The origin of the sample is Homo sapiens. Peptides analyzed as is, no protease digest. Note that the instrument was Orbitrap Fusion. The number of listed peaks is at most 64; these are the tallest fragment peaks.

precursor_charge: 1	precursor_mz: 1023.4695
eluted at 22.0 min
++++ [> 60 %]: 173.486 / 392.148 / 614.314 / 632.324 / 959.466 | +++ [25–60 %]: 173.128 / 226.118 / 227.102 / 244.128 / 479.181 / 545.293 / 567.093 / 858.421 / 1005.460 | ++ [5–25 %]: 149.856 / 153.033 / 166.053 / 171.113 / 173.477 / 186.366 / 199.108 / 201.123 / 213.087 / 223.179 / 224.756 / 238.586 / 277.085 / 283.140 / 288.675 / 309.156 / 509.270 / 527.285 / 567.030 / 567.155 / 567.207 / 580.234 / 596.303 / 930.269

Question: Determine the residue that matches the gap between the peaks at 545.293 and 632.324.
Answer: The distance between the peaks is 87.031, which fits the residue mass of serine (S), 87.032.

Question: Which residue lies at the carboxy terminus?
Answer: Methionine (M).

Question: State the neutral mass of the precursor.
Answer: Using (m/z − 1.00728) × 1, the mass is 1022.462 Da.

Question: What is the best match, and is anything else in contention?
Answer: SLDKTSPEM[Oxidation]
Estimated probability: 0.99

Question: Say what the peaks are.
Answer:
| m/z | ion |
|---|---|
| 166.053 | y1 |
| 173.128 | a2 |
| 199.108 | internal-PE-CO |
| 201.123 | b2 |
| 227.102 | internal-PE |
| 244.128 | internal-DK |
| 277.085 | y2-H2O |
| 392.148 | y3 |
| 479.181 | y4 |
| 527.285 | b5-H2O |
| 545.293 | b5 |
| 580.234 | y5 |
| 614.314 | b6-H2O |
| 632.324 | b6 |
| 858.421 | b8 |
| 959.466 | precursor-CH4SO |
| 1005.460 | precursor-H2O |

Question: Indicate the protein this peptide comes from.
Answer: Telomere-associated protein RIF1 (RIF1, Q5UIP0), residues 1157 to 1165.

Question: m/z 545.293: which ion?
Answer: The m/z 545.293 peak is b5, meaning the first 5 residues (SLDKT), charge 1+.